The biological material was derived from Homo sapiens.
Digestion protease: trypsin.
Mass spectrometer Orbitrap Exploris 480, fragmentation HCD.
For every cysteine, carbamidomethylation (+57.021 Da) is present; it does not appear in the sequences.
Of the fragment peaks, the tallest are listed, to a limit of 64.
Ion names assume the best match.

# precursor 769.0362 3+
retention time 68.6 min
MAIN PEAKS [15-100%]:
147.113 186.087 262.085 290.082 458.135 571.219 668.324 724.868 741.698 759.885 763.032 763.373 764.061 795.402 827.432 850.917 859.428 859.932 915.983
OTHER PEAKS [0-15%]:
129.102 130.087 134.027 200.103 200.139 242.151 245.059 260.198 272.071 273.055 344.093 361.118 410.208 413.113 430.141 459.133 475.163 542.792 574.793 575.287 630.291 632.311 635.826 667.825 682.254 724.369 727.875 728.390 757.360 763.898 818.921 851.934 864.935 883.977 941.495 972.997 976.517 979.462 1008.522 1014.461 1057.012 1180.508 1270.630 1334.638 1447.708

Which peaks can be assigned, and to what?
y1 +K 147.113
y2 +L 260.198
y10^2+ 574.793
y11^2+ +D 632.311
y12 +A 1334.638
y12^2+ 667.825
y13 +I 1447.708
y13^2+ 724.369
y14^2+ +A 759.885
y15^2+ +A 795.402
y16^2+ +Q 859.428
y17^2+ +L 915.983
y18^2+ +N 972.997
y19^2+ +A 1008.522
b2 +Q(deam)C 290.082
b3 +A 361.118
b4 +N 475.163
y1-H2O 129.102
y1-NH3 130.087
y10-CH4SO^2+ 542.792
y12-CH4SO^2+ 635.826
y16-CH4SO^2+ 827.432
y16-NH3^2+ 850.917
y17-CH4SO^2+ 883.977
y19-CH4SO^2+ 976.517
b2-H2O 272.071
b2-NH3 273.055
b3-NH3 344.093
b4-NH3 458.135
b5-NH3 571.219
b19-H2O^2+ 1014.461
a2 262.085
parent-H2O^3+ 763.032
parent-NH3^3+ 763.373
AN internal 186.087
QA internal 200.103
LQ internal 242.151
y12^2+ M+1 668.324
y13^2+ M+1 724.868
y16^2+ M+1 859.932

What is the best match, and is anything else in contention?
Q(deam)CANLQAAIADAEQRGEM(ox)ALK (99%)

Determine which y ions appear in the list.
y1, y2, y10, y11, y12, y13, y14, y15, y16, y17, y18 and y19.

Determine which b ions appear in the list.
b2, b3 and b4.